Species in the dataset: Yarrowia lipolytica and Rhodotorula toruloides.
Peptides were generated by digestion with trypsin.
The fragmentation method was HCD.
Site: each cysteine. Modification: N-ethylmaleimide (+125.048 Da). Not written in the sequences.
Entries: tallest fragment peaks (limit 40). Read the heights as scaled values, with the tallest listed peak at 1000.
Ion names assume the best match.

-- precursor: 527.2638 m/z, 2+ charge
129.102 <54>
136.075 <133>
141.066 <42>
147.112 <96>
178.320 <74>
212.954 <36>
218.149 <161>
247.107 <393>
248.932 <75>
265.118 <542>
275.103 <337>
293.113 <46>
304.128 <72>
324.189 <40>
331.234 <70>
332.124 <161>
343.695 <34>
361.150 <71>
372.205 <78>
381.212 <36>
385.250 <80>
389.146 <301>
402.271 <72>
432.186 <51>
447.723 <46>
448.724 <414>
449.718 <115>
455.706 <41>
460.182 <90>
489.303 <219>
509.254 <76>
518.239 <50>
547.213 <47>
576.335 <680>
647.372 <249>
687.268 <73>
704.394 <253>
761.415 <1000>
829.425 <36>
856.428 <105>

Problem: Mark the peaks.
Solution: 129.102 y1-H2O, 136.075 Y immonium, 147.112 y1, 218.149 y2, 265.118 a2, 275.103 b2-H2O, 293.113 b2, 324.189 y7++, 331.234 y3, 332.124 b3-H2O, 343.695 y8-H2O++, 372.205 y9-H2O++, 381.212 y9++, 389.146 b4-H2O, 402.271 y4, 460.182 b5-H2O, 489.303 y5, 547.213 b6-H2O, 576.335 y6, 647.372 y7, 704.394 y8, 761.415 y9

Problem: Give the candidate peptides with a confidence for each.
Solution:
- EYGGASSALAK | very strong, 99%

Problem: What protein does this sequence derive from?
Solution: RHTO0S04e12376g1_1 (RHTO0S_04e12376g, A0A061AQN7, Rhodotorula toruloides), residues 741 to 751 (other genes whose proteins hold it: 2).

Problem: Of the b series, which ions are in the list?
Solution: b2.

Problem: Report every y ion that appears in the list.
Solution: y1, y2, y3, y4, y5, y6, y7, y8 and y9.